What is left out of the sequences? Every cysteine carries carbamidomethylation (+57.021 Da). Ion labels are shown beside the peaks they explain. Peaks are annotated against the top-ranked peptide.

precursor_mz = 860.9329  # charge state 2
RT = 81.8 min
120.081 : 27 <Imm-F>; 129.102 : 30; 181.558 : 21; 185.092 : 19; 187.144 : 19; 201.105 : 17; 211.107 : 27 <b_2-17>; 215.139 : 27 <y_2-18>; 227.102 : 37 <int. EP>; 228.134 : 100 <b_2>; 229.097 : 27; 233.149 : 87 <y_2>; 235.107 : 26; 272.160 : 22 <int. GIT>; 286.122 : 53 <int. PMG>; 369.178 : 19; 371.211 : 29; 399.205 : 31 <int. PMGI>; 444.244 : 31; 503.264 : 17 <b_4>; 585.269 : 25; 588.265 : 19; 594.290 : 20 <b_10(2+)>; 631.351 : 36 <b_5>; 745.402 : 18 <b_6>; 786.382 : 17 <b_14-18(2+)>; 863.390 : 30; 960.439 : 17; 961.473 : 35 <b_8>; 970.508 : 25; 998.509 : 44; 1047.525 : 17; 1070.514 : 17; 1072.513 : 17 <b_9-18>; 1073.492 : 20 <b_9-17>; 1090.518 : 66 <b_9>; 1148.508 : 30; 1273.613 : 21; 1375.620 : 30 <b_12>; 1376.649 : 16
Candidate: VQFQKNTDEPMGITL
Confidence: very strong, 99%
Modifications: none
Elemental formula: C75H121N19O25S
Backbone bonds with an ion: 9 of 14
Protein match: Peripheral plasma membrane protein CASK (CASK, O14936)
Position in protein: 491-505
Protein's organism: Homo sapiens

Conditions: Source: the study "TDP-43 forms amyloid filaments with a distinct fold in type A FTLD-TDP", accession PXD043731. The biological source of the sample is Homo sapiens. The sample was digested using chymotrypsin. Instrument: Orbitrap Eclipse; fragmentation: HCD.